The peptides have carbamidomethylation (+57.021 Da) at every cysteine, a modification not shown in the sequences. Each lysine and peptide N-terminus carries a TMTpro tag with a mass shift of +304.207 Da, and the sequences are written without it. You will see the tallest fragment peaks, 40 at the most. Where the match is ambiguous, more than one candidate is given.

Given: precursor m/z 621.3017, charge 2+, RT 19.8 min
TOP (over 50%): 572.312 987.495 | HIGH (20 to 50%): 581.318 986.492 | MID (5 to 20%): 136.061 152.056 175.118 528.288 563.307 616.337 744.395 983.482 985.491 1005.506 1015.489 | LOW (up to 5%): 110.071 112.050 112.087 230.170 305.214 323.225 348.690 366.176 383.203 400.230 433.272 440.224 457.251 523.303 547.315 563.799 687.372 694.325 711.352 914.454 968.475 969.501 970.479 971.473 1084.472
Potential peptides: {"QNS(+79.97)AGPQR": "99%"}
PTMs: phosphorylation on S3
Chemical formula: C41[13C]7H82N15[15N]2O19P
Calculated monoisotopic mass: 1240.5886 Da
Precursor error: +0.2 ppm
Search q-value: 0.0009
Source protein: Disabled homolog 2-interacting protein (Dab2ip, Q3UHC7)
Residues: 908-915
Taxon: Mus musculus
Observed mass: 1240.589 Da
Annotation: 112.087 immonium R-NH3, 175.118 y1, 305.214 cleaved tag, 383.203 y3-NH3, 400.230 y3, 433.272 b1, 440.224 y4-NH3, 457.251 y4, 528.288 y5, 547.315 b2, 572.312 precursor-H3PO4(2+), 616.337 b3-H3PO4, 687.372 b4-H3PO4, 711.352 y7-H3PO4, 744.395 b5-H3PO4, 969.501 b7-H3PO4

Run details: The origin of the sample is Mus musculus. The sample: material: chondrocytes; extract: phosphopeptide enriched (Fe-NTA); fraction: 07. Proteins were digested with trypsin. Instrument used: Orbitrap Fusion Lumos.